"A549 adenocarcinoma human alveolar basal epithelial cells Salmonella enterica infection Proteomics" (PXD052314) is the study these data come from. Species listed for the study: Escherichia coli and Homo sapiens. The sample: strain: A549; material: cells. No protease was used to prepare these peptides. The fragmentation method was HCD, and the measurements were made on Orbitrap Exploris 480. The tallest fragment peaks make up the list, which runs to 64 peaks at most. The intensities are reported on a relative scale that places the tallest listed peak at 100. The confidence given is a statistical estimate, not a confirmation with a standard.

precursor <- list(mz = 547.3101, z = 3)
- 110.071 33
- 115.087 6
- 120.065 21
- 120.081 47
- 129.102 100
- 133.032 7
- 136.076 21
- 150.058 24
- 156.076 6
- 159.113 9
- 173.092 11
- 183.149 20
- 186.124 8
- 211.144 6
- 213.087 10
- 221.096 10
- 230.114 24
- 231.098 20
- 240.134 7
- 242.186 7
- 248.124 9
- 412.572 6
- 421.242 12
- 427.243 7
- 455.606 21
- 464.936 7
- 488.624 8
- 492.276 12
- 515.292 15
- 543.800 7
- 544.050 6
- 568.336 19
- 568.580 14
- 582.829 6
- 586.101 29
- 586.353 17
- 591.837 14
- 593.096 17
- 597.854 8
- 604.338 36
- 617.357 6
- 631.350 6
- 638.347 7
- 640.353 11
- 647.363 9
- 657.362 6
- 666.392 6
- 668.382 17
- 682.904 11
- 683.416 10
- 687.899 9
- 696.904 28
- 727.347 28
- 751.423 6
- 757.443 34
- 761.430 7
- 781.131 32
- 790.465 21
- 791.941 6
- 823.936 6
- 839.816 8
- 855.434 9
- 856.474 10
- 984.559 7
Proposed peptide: LKKHGYEKPTPIQT (prob. 99%)
Mods: none; Calculated mass: 1638.9093 Da; Mass error: -0.5 ppm; Intensity explained: 23%; Cleavages seen: 6 of 13; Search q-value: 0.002; Observed mass: 1638.908 Da
Ion assignments:
- 110.071 33 [Imm-H]
- 115.087 6 [unknown]
- 120.065 21 [y1]
- 120.081 47 [unknown]
- 129.102 100 [unknown]
- 133.032 7 [unknown]
- 136.076 21 [Imm-Y]
- 150.058 24 [unknown]
- 156.076 6 [unknown]
- 159.113 9 [unknown]
- 173.092 11 [unknown]
- 183.149 20 [unknown]
- 186.124 8 [unknown]
- 211.144 6 [unknown]
- 213.087 10 [unknown]
- 221.096 10 [unknown]
- 230.114 24 [y2-H2O]
- 231.098 20 [y2-NH3]
- 240.134 7 [unknown]
- 242.186 7 [b2]
- 248.124 9 [y2]
- 412.572 6 [unknown]
- 421.242 12 [unknown]
- 427.243 7 [unknown]
- 455.606 21 [unknown]
- 464.936 7 [unknown]
- 488.624 8 [unknown]
- 492.276 12 [unknown]
- 515.292 15 [unknown]
- 543.800 7 [unknown]
- 544.050 6 [unknown]
- 568.336 19 [unknown]
- 568.580 14 [unknown]
- 582.829 6 [b10-H2O++]
- 586.101 29 [unknown]
- 586.353 17 [unknown]
- 591.837 14 [b10++]
- 593.096 17 [unknown]
- 597.854 8 [unknown]
- 604.338 36 [unknown]
- 617.357 6 [unknown]
- 631.350 6 [b11-H2O++]
- 638.347 7 [y6-H2O]
- 640.353 11 [unknown]
- 647.363 9 [unknown]
- 657.362 6 [unknown]
- 666.392 6 [unknown]
- 668.382 17 [unknown]
- 682.904 11 [unknown]
- 683.416 10 [unknown]
- 687.899 9 [b12-H2O++]
- 696.904 28 [b12++]
- 727.347 28 [unknown]
- 751.423 6 [unknown]
- 757.443 34 [unknown]
- 761.430 7 [unknown]
- 781.131 32 [unknown]
- 790.465 21 [unknown]
- 791.941 6 [unknown]
- 823.936 6 [unknown]
- 839.816 8 [unknown]
- 855.434 9 [unknown]
- 856.474 10 [b7]
- 984.559 7 [b8]